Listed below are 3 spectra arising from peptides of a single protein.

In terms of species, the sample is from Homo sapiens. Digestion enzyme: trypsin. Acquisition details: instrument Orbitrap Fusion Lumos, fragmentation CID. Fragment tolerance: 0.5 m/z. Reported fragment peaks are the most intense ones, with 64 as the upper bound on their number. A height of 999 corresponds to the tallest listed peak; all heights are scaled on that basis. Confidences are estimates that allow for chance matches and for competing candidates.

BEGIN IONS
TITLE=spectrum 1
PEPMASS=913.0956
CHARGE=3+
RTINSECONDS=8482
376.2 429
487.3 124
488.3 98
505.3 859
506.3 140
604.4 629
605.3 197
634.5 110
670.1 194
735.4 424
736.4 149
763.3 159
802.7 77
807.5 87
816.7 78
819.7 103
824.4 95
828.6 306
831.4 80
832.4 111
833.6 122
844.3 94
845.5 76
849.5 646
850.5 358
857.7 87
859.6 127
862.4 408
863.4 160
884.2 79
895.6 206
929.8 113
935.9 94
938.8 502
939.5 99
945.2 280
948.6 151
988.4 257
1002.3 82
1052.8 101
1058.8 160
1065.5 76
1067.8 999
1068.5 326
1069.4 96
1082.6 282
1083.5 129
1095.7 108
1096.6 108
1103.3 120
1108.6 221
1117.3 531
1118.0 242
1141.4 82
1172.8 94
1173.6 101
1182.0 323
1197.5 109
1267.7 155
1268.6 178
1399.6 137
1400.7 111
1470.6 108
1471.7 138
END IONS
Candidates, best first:
  IMQSSSEVGYDAMAGDFVNMVEK(tmt), 99%
Annotation:
376.2 → y1
505.3 → y2
604.4 → y3
735.4 → y4
849.5 → y5
948.6 → y6
1095.7 → y7
1267.7 → y9
670.1 → y10(2+)
828.6 → y13(2+)
938.8 → y15(2+)
988.4 → y16(2+)
1052.8 → y17(2+)
763.3 → b7
862.4 → b8
1082.6 → b10
1197.5 → b11
1268.6 → b12
1399.6 → b13
1470.6 → b14
895.6 → b17(2+)
945.2 → b18(2+)
1067.8 → b20(2+)
1117.3 → b21(2+)
487.3 → y2-H2O
831.4 → y5-H2O
832.4 → y5-NH3
844.3 → b8-H2O
1065.5 → b10-NH3
935.9 → b18-H2O(2+)
506.3 → y2 13C
605.3 → y3 13C
736.4 → y4 13C
850.5 → y5 13C
863.4 → b8 13C
1083.5 → b10 13C
1400.7 → b13 13C

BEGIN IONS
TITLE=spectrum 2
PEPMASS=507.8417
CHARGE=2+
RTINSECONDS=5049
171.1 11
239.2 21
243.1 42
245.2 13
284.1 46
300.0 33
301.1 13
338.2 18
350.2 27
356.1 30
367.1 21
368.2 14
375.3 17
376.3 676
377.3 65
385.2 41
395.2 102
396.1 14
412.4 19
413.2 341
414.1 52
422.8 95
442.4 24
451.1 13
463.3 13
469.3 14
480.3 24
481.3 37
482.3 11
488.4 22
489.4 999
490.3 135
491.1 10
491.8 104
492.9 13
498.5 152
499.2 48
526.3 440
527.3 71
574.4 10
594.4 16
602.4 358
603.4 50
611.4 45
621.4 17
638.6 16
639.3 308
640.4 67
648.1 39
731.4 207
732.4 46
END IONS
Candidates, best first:
  IGIEIIK(tmt), 99%
Annotation:
376.3 → y1
489.4 → y2
602.4 → y3
731.4 → y4
422.8 → y5(2+)
284.1 → b3
413.2 → b4
526.3 → b5
639.3 → b6
395.2 → b4-H2O
385.2 → a4
611.4 → a6
377.3 → y1 13C
396.1 → b4-H2O 13C
414.1 → b4 13C
490.3 → y2 13C
527.3 → b5 13C
603.4 → y3 13C
640.4 → b6 13C
732.4 → y4 13C

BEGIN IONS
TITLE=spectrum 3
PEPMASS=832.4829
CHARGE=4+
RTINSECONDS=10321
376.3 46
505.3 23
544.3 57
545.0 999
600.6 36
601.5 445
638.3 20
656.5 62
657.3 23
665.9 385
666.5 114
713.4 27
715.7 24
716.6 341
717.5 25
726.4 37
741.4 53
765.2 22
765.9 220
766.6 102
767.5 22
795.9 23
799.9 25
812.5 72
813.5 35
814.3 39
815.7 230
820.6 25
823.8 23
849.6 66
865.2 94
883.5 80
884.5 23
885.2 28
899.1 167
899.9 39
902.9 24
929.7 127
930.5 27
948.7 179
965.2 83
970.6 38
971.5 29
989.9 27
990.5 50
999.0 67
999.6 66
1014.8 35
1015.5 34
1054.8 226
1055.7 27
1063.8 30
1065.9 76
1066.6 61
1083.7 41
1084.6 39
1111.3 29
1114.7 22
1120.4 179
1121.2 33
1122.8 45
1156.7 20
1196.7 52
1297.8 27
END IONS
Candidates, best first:
  TALLDAAGVASLLTTAEVVVTEIPK(tmt)EEK(tmt), 99%
Annotation:
376.3 → y1
505.3 → y2
545.0 → y5(2+)
601.5 → y6(2+)
665.9 → y7(2+)
716.6 → y8(2+)
765.9 → y9(2+)
865.2 → y11(2+)
929.7 → y12(2+)
965.2 → y13(2+)
1122.8 → y16(2+)
656.5 → b7
713.4 → b8
812.5 → b9
883.5 → b10
970.6 → b11
1083.7 → b12
1196.7 → b13
1297.8 → b14
849.6 → b18(2+)
899.1 → b19(2+)
948.7 → b20(2+)
1063.8 → b22(2+)
1120.4 → b23(2+)
1054.8 → b22-H2O(2+)
815.7 → y10(2+) or y18(3+)
657.3 → b7 13C
813.5 → b9 13C
884.5 → b10 13C
971.5 → b11 13C

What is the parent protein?
60 kDa heat shock protein, mitochondrial (HSPD1, P10809).

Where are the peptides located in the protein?
IGIEIIK (463-469), IMQSSSEVGYDAMAGDFVNMVEK (494-516), TALLDAAGVASLLTTAEVVVTEIPKEEK (527-554).

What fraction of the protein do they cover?
58 of its 573 residues (10%).